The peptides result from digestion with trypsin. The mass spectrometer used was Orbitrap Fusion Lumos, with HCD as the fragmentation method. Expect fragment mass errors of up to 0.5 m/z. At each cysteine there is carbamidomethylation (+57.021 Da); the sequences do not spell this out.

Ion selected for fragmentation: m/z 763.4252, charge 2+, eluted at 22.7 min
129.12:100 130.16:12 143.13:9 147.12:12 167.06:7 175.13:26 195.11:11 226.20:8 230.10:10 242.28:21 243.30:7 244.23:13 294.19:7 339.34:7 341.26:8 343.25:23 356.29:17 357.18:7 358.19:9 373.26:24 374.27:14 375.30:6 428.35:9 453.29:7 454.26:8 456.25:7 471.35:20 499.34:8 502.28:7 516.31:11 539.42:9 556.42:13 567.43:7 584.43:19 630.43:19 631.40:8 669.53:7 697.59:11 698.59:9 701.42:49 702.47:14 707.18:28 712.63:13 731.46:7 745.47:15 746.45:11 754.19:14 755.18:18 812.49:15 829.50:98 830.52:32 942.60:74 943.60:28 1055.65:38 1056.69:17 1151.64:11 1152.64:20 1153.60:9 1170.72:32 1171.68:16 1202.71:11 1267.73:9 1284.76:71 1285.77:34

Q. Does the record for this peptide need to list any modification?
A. No reportable modification.

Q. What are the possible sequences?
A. LKNDLIQANNQVR, 0.99

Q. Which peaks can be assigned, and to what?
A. 175.13: y(1), 242.28: b(2), 339.34: b(3)-NH3, 356.29: b(3), 453.29: b(4)-H2O, 454.26: b(4)-NH3, 471.35: b(4), 499.34: y(4)-NH3, 516.31: y(4), 556.42: a(5), 567.43: b(5)-NH3, 584.43: b(5), 630.43: y(5), 631.40: y(5) isotope, 669.53: a(6), 697.59: b(6), 701.42: y(6), 702.47: y(6) isotope, 707.18: y(12) 2+, 812.49: y(7)-NH3, 829.50: y(7), 830.52: y(7) isotope, 942.60: y(8), 943.60: y(8) isotope, 1055.65: y(9), 1056.69: y(9) isotope, 1170.72: y(10), 1171.68: y(10) isotope, 1267.73: y(11)-NH3, 1284.76: y(11), 1285.77: y(11) isotope

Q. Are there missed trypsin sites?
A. 1 missed, following K2.

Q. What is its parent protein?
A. Uncharacterized protein (A0A913XQA7), residues 930 to 942.